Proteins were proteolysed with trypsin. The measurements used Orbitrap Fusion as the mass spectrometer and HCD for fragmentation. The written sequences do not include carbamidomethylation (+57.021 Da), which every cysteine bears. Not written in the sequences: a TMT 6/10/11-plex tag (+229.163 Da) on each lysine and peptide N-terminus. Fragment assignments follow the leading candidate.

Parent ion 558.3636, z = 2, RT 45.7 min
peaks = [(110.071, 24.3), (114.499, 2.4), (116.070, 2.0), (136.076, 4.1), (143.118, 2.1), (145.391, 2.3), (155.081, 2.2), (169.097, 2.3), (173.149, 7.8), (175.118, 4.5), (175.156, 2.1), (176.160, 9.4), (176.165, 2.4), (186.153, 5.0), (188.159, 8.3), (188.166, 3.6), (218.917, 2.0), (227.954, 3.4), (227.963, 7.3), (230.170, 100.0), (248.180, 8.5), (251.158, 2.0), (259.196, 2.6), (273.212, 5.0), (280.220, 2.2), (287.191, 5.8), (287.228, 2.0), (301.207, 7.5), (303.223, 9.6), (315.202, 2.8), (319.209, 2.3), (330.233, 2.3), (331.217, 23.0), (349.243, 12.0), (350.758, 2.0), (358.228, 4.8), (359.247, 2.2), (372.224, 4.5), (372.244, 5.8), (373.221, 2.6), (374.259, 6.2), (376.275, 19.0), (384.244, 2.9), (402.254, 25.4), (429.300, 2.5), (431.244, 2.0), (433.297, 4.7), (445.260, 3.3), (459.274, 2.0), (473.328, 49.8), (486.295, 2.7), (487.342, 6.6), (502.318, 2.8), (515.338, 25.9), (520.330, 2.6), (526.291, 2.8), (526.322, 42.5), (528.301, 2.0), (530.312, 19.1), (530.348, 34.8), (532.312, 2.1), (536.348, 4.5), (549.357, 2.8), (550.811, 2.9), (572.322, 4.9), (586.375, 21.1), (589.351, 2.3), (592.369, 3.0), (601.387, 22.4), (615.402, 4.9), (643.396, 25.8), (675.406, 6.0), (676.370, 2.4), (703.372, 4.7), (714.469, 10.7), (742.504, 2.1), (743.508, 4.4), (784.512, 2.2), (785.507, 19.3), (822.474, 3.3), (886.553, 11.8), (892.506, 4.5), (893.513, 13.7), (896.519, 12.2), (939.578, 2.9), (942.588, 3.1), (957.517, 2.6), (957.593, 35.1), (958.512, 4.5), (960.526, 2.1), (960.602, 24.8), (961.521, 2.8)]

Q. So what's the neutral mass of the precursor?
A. 1114.713 Da = 2 × (m/z − 1.00728).

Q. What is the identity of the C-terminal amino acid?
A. K, lysine.

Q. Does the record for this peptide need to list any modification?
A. No modification to report.

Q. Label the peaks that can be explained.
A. 230.170 is whole tag, 273.212 is a1, 301.207 is b1, 359.247 is y1-NH3, 374.259 is a2, 376.275 is y1, 384.244 is b2-H2O, 402.254 is b2, 459.274 is b3, 473.328 is y2, 502.318 is a4, 530.312 is b4, 549.357 is p-H2O^2, 615.402 is a5, 643.396 is b5, 714.469 is y5

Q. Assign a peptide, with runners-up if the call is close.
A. ATGAIPK, probability 95%

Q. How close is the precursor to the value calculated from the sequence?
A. Using the theoretical m/z of 558.3631, one obtains an error of +0.9 ppm.

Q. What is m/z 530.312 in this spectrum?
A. m/z 530.312, ion b4, the first 4 residues (ATGA), charge 1+.

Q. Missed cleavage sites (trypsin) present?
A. No missed sites.

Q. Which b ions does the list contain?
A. b1, b2, b3, b4 and b5.